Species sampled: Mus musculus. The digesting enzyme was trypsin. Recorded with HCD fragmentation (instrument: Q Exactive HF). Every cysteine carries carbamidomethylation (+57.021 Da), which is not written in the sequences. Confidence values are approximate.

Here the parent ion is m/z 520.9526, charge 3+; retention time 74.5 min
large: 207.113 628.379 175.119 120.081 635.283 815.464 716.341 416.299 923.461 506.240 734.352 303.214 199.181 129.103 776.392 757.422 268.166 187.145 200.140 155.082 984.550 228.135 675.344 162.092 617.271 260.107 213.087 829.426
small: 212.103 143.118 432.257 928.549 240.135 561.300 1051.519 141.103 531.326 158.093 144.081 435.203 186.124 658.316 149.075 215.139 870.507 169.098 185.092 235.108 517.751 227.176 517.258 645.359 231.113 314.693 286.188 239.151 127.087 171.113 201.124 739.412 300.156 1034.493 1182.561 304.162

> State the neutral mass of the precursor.
With 1.00728 as the proton mass, (m/z − 1.00728) × 3 = 1559.836 Da.

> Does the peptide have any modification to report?
Modifications to report: none.

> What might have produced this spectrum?
SFQTINIEPDIKR (confidence 0.99)

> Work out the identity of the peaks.
y1	175.119
y2	303.214
y3	416.299
y4	531.326
y5	628.379
y5++	314.693
y6	757.422
y7	870.507
y8	984.550
b2	235.108
y1-NH3	158.093
y2-NH3	286.188
y3-NH3++	200.140
y6-H2O	739.412
a2	207.113
imm. F	120.081